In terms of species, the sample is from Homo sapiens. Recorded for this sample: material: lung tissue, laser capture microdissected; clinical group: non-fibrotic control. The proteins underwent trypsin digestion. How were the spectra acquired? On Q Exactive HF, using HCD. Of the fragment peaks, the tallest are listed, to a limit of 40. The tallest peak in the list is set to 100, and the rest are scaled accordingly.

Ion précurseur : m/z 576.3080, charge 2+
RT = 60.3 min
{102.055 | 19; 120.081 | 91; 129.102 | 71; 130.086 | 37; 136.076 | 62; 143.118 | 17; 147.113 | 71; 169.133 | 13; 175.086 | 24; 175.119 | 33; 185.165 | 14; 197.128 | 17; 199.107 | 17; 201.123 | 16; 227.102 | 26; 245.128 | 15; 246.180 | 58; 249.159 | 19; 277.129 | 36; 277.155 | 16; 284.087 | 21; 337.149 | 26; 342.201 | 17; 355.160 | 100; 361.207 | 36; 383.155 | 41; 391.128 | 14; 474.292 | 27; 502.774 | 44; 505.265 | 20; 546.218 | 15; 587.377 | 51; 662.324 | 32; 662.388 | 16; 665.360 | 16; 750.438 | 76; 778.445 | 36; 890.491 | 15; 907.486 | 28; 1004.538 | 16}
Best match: FPELNYQLK, 99%
Mods: none | Calculated monoisotopic mass: 1150.6023 Da | Error: -0.7 ppm | Share of listed intensity explained: 38% | Bond coverage: 5 of 8 | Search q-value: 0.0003 | Measured neutral mass: 1150.601 Da | Order not shown by the fragments: N5-L8
Peak labels:
102.055  imm E
120.081  imm F
129.102  y1-H2O
130.086  y1-NH3
136.076  imm Y
147.113  y1
245.128  b2
502.774  y8²⁺
665.360  y5
778.445  y6
907.486  y7
1004.538  y8